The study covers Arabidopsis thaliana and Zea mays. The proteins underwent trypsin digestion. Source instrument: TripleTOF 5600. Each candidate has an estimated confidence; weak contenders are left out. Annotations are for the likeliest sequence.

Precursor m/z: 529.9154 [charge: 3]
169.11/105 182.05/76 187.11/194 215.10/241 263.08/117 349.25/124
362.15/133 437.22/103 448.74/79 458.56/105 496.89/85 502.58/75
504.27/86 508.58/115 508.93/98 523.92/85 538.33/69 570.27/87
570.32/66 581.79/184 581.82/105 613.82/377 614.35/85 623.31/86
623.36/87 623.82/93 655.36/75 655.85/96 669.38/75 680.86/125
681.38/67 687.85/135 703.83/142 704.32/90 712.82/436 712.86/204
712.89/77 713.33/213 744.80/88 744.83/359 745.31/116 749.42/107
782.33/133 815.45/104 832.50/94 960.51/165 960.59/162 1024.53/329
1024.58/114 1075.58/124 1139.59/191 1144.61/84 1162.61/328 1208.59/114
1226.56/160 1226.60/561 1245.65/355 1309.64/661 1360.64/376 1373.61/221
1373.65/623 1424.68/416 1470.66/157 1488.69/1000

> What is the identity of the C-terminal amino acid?
Arginine, i.e. R.

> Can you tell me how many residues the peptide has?
13 residues.

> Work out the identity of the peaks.
187.11 = a2, 215.10 = b2, 362.15 = b3, 448.74 = y7^2+, 496.89 = y12^3+, 504.27 = y8-NH3^2+, 508.58 = precursor-CH4SO^3+, 523.92 = precursor-H2O^3+, 570.27 = y9^2+, 613.82 = y10^2+, 744.83 = y12^2+, 749.42 = y6, 1024.53 = y8, 1075.58 = y9-CH4SO, 1139.59 = y9, 1162.61 = y10-CH4SO, 1208.59 = y10-H2O, 1226.60 = y10, 1309.64 = y11-CH4SO, 1373.65 = y11, 1424.68 = y12-CH4SO, 1470.66 = y12-H2O, 1488.69 = y12

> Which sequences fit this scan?
VDM(ox)SDQFGM(ox)TLRR - 0.99